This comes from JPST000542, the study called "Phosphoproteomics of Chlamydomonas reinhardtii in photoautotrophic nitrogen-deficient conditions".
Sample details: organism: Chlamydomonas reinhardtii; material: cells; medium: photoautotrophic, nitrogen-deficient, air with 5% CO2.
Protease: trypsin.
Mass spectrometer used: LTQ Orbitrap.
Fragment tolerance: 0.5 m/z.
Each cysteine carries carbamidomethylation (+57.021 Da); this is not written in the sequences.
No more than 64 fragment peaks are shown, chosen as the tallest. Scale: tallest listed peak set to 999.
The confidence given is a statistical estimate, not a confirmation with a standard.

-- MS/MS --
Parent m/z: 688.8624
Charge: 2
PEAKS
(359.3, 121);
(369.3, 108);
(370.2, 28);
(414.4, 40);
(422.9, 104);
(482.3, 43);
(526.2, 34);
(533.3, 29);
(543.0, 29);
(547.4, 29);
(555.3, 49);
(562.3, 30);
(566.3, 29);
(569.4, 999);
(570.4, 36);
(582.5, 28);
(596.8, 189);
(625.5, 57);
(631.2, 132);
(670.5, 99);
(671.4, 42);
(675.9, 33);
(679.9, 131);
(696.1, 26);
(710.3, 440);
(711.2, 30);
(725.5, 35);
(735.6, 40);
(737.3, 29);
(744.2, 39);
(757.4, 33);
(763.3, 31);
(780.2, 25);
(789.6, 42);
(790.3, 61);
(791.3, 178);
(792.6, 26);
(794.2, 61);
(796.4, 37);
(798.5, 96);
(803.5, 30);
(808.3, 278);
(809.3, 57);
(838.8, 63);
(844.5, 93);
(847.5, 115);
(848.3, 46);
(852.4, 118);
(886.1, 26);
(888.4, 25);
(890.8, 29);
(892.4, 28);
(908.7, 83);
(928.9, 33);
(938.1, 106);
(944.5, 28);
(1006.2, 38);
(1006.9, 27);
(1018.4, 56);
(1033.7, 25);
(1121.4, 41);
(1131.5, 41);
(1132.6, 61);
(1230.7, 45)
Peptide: ALADNS(ph)GVPLLVK
Certainty: confident
Modifications: phosphorylation on S6
Error: -0.7 ppm
Bond coverage: 8 of 12
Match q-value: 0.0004
Residues the ladder does not order: A1-L2, D4-N5, G7-V8, P9-L10
Fragment matches: y3 359.3, y5 569.4, y7 725.5, y8 892.4, y10 1121.4, y11^2+ 596.8, b8 808.3, b10 1018.4, b11 1131.5, b12 1230.7, y9-98 908.7, b8-98 710.3, b8-18 790.3, b8-17 791.3, b9-17 888.4, b11-98 1033.7, b12-98 1132.6, parent-18^2+ 679.9, y5 isotope 570.4, b8-98 isotope 711.2, b8 isotope 809.3